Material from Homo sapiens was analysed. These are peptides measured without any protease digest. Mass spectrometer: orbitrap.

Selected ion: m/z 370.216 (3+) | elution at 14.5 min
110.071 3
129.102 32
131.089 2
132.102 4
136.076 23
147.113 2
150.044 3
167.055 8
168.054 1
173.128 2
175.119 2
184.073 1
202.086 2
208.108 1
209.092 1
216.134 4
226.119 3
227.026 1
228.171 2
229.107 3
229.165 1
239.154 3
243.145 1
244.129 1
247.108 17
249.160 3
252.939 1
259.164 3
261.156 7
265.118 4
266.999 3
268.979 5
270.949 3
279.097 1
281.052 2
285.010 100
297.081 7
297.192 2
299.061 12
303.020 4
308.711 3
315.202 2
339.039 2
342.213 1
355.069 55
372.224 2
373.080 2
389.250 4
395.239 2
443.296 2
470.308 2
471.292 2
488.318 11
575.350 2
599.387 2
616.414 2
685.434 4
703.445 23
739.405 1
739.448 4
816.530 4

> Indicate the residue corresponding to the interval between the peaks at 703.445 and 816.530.
The gap comes to 113.085. The residue that fits is leucine or isoleucine (L/I), residue mass 113.084.

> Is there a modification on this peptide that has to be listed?
No, none.

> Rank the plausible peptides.
EYISKVKNK
Probability: 99%

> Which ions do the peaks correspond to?
y1-H2O 129.102, y6 703.445, imm. Y 136.076, y4 488.318, y2 261.156, a2 265.118, y7 816.530, y3 389.250, y6-H2O 685.434, y5++ 308.711, internal SKVK 443.296, y5-NH3 599.387, y5 616.414, y4-NH3 471.292, y4-H2O 470.308, internal SKV 315.202, y3-NH3 372.224, internal SKV-H2O 297.192, y1 147.113, y2-NH3 244.129, y2-H2O 243.145, internal VKN 342.213

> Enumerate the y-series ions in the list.
y1, y2, y3, y4, y5, y6 and y7.